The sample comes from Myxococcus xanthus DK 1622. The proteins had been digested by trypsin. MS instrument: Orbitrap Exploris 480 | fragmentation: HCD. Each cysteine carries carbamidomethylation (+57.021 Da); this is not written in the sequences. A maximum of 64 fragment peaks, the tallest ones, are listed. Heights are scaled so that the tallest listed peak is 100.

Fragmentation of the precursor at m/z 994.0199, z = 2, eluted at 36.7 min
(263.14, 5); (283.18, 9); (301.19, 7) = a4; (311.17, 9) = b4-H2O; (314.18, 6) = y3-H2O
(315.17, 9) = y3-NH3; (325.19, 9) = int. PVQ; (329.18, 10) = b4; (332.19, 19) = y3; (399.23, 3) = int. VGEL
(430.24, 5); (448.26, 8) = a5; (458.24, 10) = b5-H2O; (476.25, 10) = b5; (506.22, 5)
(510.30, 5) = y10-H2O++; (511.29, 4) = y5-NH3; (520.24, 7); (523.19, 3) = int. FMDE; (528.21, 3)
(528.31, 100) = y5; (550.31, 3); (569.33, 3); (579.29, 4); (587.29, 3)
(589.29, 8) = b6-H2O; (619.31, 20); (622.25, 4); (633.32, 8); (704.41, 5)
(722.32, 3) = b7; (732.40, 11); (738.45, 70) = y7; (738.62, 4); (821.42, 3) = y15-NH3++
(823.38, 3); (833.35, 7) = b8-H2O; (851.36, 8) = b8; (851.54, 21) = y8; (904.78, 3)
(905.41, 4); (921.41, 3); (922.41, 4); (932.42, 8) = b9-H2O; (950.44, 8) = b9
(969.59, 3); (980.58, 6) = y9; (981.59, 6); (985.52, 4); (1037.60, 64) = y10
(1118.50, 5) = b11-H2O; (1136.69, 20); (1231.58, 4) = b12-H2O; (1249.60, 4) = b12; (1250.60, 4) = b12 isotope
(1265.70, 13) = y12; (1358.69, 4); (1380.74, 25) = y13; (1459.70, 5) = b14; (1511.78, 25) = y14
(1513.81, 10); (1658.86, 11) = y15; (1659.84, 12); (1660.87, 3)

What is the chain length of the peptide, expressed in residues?
19 residues.

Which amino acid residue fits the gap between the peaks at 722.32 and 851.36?
The residue matching the gap of 129.04 is glutamate (E), residue mass 129.04.

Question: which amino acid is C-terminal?
K = lysine.

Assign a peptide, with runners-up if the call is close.
GGTLFMDEVGELPLPVQGK (highly likely)

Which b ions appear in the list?
b4, b5, b7, b8, b9, b12 and b14.

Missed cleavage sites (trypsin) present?
Missed cleavages: none.

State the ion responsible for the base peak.
The ion y5 accounts for m/z 528.31: the last 5 residues (PVQGK), charge 1+.

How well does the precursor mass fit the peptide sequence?
Compared with the calculated m/z (994.0139), the error amounts to +6.1 ppm.